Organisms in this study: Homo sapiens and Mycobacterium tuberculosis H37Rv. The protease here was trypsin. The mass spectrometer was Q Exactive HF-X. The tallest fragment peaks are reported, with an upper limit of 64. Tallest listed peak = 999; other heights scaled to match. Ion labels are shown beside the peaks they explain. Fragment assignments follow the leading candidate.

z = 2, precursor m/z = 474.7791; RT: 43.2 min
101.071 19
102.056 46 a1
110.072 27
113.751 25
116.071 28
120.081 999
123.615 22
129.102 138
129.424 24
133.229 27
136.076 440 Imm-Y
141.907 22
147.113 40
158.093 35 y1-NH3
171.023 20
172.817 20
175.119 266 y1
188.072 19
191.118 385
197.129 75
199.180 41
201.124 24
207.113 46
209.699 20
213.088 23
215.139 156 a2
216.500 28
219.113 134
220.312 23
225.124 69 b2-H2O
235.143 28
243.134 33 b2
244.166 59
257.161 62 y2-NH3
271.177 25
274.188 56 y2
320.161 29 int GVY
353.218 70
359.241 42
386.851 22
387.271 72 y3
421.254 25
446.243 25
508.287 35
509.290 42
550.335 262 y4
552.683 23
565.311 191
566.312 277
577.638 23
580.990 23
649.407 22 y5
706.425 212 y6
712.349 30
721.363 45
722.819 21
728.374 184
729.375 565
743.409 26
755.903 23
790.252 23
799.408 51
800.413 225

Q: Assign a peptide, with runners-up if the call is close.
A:
  ELGVYLVR	99%

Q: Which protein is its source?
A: 3-methyl-2-oxobutanoate dehydrogenase subunit alpha (bkdA, P9WIS3, Mycobacterium tuberculosis), residues 102 to 109.

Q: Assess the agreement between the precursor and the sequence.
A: The m/z calculates to 474.7793, so the error is -0.4 ppm.

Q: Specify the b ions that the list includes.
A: b2.

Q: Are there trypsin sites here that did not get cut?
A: No, none.